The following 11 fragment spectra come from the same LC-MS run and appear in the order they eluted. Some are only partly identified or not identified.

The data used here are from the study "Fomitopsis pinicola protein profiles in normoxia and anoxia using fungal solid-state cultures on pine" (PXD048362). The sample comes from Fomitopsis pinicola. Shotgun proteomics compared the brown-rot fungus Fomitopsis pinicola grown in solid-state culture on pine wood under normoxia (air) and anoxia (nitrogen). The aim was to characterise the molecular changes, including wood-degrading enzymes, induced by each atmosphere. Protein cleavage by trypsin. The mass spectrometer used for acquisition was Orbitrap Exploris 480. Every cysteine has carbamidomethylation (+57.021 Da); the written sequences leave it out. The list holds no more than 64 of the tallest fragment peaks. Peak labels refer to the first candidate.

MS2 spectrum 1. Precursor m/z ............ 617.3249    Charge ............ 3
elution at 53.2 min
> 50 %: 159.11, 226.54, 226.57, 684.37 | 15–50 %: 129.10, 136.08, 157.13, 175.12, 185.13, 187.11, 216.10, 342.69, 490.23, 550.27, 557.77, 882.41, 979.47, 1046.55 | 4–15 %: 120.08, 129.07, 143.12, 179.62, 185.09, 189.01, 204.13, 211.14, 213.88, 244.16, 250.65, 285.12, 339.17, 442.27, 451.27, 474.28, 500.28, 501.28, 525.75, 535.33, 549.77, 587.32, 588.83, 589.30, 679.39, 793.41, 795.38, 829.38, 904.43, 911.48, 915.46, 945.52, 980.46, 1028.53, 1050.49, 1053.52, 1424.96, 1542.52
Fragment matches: 175.12 [y1 +R], 500.28 [y4 +PLD], 250.65 [y4^2+], 587.32 [y5 +S], 684.37 [y6 +P], 342.69 [y6^2+], 911.48 [y9 +GGI], 1053.52 [b11], 793.41 [b8-H2O], 979.47 [b10-NH3], 490.23 [b10-NH3^2+]
Peptide: AAM[+15.9949]LGHTLQGGIPSPLDR (prob. 90%)
PTMs: oxidation on M3; Molecular formula: C79H132N24O25S; Bonds covered: 6 of 17; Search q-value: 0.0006

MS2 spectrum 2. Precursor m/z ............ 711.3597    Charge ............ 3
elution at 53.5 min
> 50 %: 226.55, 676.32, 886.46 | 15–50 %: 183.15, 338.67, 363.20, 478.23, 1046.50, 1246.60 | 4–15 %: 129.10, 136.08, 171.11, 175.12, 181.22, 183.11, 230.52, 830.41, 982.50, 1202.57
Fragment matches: 175.12 [y1 +R], 363.20 [y3 +ST], 478.23 [y4 +D], 676.32 [y6 +PT], 338.67 [y6^2+], 886.46 [y8 +PI], 1046.50 [b10], 1246.60 [b12 +VT], 982.50 [b10-CH4SO], 171.11 [int IG]
Peptide: AGM[+15.9949]SIGRIEDVTPIPTDSTR (prob. 90%)
PTMs: oxidation on M3; Molecular formula: C88H150N26O33S; Bonds covered: 6 of 19; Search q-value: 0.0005

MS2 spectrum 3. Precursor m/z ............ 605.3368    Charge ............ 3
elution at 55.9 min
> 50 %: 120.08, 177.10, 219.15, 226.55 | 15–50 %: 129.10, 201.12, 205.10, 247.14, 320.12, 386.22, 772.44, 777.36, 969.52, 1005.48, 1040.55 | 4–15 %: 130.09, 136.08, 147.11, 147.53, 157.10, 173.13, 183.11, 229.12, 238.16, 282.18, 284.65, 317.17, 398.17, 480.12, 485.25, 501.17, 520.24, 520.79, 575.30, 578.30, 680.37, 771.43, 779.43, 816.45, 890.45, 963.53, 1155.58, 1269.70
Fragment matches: 147.11 [y1 +K], 969.52 [y8], 1040.55 [y9 +A], 520.79 [y9^2+], 1155.58 [y10 +D], 578.30 [y10^2+], 247.14 [b2 +FV], 129.10 [y1-H2O], 130.09 [y1-NH3], 219.15 [a2], 120.08 [imm(F)]
Peptide: FVVTVIDAPGHRDFIK (prob. 90%)
PTMs: none; Molecular formula: C85H132N22O22; Bonds covered: 5 of 15; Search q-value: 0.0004
Probable co-eluting peptide: GFDISDDELAK [z=2] - 205.10 [b2], 320.12 [b3], 520.24 [b5], 575.30 [y5], 777.36 [y7], 890.45 [y8], 1005.48 [y9]

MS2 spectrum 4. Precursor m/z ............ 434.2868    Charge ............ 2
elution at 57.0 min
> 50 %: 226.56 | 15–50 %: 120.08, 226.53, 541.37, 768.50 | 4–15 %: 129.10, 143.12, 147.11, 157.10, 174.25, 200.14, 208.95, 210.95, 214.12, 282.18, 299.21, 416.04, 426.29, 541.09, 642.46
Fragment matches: 147.11 [y1 +K], 541.37 [y5], 768.50 [y8 +GGI], 157.10 [b2 +VG], 214.12 [b3 +G], 129.10 [a2], 282.18 [int IPA]
Peptide: VGGIPALLK (prob. 99%)
PTMs: none; Molecular formula: C41H74N10O10; Bonds covered: 5 of 8; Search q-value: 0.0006

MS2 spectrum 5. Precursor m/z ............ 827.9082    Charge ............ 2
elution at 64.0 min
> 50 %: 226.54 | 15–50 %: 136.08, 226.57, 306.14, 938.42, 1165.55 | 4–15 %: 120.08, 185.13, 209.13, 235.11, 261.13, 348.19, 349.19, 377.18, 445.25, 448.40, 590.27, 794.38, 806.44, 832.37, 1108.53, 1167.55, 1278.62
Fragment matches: 590.27 [y5], 794.38 [y7 +GF], 938.42 [y9 +GS], 1108.53 [y11 +GL], 1165.55 [y12 +G], 1278.62 [y13 +L], 306.14 [b3 +AAY], 377.18 [b4 +A], 349.19 [a4], 235.11 [int AY], 348.19 [int YAL], 120.08 [imm(F)], 136.08 [imm(Y)]
Peptide: AAYALGGLGSGFAQDEK (prob. 90%)
PTMs: none; Molecular formula: C73H111N19O25; Bonds covered: 7 of 16; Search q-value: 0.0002

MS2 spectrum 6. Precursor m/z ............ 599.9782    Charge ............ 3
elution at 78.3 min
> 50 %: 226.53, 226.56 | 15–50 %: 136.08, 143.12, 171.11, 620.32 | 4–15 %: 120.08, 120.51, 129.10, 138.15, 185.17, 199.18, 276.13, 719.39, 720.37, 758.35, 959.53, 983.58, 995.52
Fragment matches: 620.32 [y5], 719.39 [y6 +V], 995.52 [y8 +YI], 171.11 [b2 +AV], 143.12 [a2], 136.08 [imm(Y)]
Peptide: AVVASDIM[+15.9949]YIVGQYPR (prob. 90%)
PTMs: oxidation on M8; Molecular formula: C81H128N20O24S; Bonds covered: 4 of 15; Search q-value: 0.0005

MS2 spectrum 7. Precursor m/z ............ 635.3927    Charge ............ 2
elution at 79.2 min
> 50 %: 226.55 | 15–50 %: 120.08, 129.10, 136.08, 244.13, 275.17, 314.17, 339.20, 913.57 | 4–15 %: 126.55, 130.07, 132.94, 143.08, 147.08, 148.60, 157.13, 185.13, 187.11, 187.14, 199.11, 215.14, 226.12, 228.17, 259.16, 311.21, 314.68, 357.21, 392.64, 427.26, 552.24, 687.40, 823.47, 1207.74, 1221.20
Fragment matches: 147.08 [y1 +Q], 275.17 [y2 +K], 687.40 [y6], 913.57 [y8 +IL], 143.08 [b2 +AA], 244.13 [b3 +T], 357.21 [b4 +I], 226.12 [b3-H2O], 339.20 [b4-H2O], 314.17 [int LAE], 427.26 [int ILAE]
Peptide: AATIILAELVKQ (prob. 99%)
PTMs: none; Molecular formula: C58H104N14O17; Bonds covered: 6 of 11; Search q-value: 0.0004

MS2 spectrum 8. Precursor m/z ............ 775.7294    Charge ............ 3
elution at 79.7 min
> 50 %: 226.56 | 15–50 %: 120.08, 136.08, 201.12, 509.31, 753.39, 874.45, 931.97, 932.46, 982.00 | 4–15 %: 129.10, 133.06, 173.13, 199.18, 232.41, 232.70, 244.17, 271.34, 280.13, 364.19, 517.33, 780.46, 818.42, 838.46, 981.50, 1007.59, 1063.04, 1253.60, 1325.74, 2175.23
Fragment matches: 838.46 [y7], 753.39 [y13^2+], 874.45 [y15^2+ +LE], 931.97 [y16^2+ +D], 981.50 [y17^2+ +V], 1063.04 [y18^2+ +Y], 201.12 [b2 +SL], 364.19 [b3 +Y], 173.13 [a2], 136.08 [imm(Y)], 982.00 [y17^2+ isotope]
Peptide: SLYVDLEPNVIDEVRSGTYR (prob. 90%)
PTMs: none; Molecular formula: C102H161N27O35; Bonds covered: 6 of 19; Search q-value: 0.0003

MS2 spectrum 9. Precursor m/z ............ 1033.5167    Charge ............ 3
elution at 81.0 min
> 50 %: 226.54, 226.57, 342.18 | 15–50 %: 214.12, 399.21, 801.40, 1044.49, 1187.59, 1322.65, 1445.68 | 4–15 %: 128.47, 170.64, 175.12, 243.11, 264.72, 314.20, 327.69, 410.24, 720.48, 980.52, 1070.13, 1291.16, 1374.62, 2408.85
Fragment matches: 175.12 [y1 +R], 399.21 [y3 +SH], 801.40 [y7], 1044.49 [y9 +GW], 1374.62 [y12 +QSD], 1445.68 [y13 +A], 1322.65 [y25^2+], 214.12 [b2 +VN], 342.18 [b3 +Q], 243.11 [int NQ]
Peptide: VNQIGTISESIQAAQLAQSDGWGVM[+15.9949]VSHR (prob. 90%)
PTMs: oxidation on M25; Molecular formula: C131H212N40O45S; Bonds covered: 9 of 28; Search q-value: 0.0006

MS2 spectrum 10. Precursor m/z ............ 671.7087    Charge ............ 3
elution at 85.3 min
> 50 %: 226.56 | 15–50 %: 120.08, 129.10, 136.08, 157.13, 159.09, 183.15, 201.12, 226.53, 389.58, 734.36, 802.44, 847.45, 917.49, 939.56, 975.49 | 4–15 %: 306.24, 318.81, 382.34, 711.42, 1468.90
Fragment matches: 734.36 [y6], 847.45 [y7 +L], 975.49 [y8 +Q], 939.56 [b9], 129.10 [y1-H2O]
Peptide: LKDILGALDVQLSEEEIK (prob. 60%)

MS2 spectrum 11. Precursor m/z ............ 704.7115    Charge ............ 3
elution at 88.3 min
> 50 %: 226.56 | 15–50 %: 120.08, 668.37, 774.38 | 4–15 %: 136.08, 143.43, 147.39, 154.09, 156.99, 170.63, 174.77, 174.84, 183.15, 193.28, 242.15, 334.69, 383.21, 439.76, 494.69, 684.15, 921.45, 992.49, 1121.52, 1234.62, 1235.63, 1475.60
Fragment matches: 774.38 [y7], 921.45 [y8 +F], 992.49 [y9 +A], 1121.52 [y10 +E], 1234.62 [y11 +L], 242.15 [b2 +QI], 668.37 [b6], 120.08 [imm(F)], 1235.63 [y11 isotope]
Peptide: QILQANPILEAFGNAQTQR (prob. 90%)
PTMs: none; Molecular formula: C92H150N28O29; Bonds covered: 7 of 18; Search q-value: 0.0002